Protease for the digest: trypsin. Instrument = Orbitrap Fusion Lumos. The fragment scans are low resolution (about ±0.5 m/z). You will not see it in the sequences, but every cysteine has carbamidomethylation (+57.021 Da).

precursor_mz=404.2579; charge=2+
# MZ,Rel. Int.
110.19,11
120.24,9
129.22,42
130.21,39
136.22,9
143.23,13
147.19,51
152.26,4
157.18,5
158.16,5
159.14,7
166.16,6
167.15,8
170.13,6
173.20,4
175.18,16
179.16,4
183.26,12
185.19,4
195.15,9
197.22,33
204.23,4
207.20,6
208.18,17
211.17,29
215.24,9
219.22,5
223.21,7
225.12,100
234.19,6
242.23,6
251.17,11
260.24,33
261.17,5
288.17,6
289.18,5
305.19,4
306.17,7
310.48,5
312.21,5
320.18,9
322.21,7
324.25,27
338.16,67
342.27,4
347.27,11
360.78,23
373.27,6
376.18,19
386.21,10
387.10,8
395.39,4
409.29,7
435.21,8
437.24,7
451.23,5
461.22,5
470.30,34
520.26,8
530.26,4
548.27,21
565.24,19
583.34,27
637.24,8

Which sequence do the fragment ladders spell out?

The 2+ precursor at m/z 404.2579 corresponds to a neutral mass of 806.501 Da.

We read the y series from the C-terminus, starting from water plus a proton (19.018):
y1 147.19: +128.17 = K/Q
y2 260.24: +113.05 = L/I
y3 373.27: +113.03 = L/I
y4 470.30: +97.03 = P
y5 583.34: +113.04 = L/I
From the end of the y ladder to the whole peptide (MH+): 224.17 = a gap that fits H + S (order open)

b ladder, read from the N-terminal end, beginning with a proton (1.007):
b2 225.12: +224.11 = a gap that fits H + S (order open)
b3 338.16: +113.04 = L/I
b4 435.21: +97.05 = P
b5 548.27: +113.06 = L/I
From the final b ion to the whole peptide (MH+ minus water): 241.23 = a gap that fits K/Q + L/I (order open)

Combined: [gap 224.11]LPLL(K/Q). These steps give only the mass of each gap. I and L are not distinguished.

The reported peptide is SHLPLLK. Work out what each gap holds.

224.11: SH, 224.091 by calculation
Peptide mass: 806.501 Da (calculated).

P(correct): 0.99
Fragment ions:
  110.19 imm(H)
  147.19 y(1)+
  197.22 a(2)+
  225.12 b(2)+
  242.23 y(2)-H2O+
  260.24 y(2)+
  320.18 b(3)-H2O+
  338.16 b(3)+
  360.78 y(6)++
  373.27 y(3)+
  435.21 b(4)+
  470.30 y(4)+
  520.26 a(5)+
  530.26 b(5)-H2O+
  548.27 b(5)+
  583.34 y(5)+